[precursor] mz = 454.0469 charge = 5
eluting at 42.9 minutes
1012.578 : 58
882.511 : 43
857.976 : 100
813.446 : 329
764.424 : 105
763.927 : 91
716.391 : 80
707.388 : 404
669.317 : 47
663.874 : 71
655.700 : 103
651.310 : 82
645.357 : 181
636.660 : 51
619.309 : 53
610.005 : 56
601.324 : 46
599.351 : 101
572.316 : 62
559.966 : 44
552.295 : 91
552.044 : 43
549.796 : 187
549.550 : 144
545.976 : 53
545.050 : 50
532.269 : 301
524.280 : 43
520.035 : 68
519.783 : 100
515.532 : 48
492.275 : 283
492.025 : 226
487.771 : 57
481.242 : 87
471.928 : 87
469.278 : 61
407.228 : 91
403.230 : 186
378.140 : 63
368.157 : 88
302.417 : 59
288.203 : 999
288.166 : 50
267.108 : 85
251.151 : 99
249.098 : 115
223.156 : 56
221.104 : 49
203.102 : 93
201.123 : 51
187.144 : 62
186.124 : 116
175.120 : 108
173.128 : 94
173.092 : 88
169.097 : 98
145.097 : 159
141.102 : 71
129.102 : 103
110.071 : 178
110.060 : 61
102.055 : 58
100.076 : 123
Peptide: ATEHLSTLSEK[+57.0215]AKPALEDLR, probability 80% or ATEHLSTLSEKAK[+57.0215]PALEDLR, probability 5%
The doubt is over which residue is modified.
From protein: Apolipoprotein A-I (APOA1, P02647); Position in protein: 220-239; Species: Homo sapiens
Peaks accounted for, taking the likeliest candidate: 102.055 = Imm-E | 110.071 = Imm-H | 141.102 = int. PA-CO | 145.097 = a2 | 169.097 = int. PA | 173.092 = b2 | 173.128 = int. LS-CO | 175.120 = y1 | 201.123 = int. LS | 223.156 = int. HL-CO | 249.098 = int. EH-H2O | 251.151 = int. HL | 267.108 = int. EH | 288.203 = y2 | 368.157 = int. TEH | 403.230 = y3 | 407.228 = y7²⁺ | 471.928 = y12³⁺ | 481.242 = int. TEHL | 532.269 = y4 | 572.316 = y15³⁺ | 599.351 = y10²⁺ | 610.005 = y16³⁺ | 619.309 = b11-NH3²⁺ | 645.357 = y5 | 655.700 = y17³⁺ | 663.874 = y11²⁺ | 707.388 = y12²⁺ | 716.391 = y6 | 763.927 = y13²⁺ | 764.424 = y13²⁺+i | 813.446 = y7 | 857.976 = y15²⁺ | 1012.578 = y9

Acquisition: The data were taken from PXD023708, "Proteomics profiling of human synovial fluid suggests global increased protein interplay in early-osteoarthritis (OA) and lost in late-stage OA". Taxon: Homo sapiens. Sample details: material: synovial fluid; clinical group: knee osteoarthritis. The peptides come from proteins digested with trypsin. Which instrument and fragmentation? Q Exactive HF-X and HCD.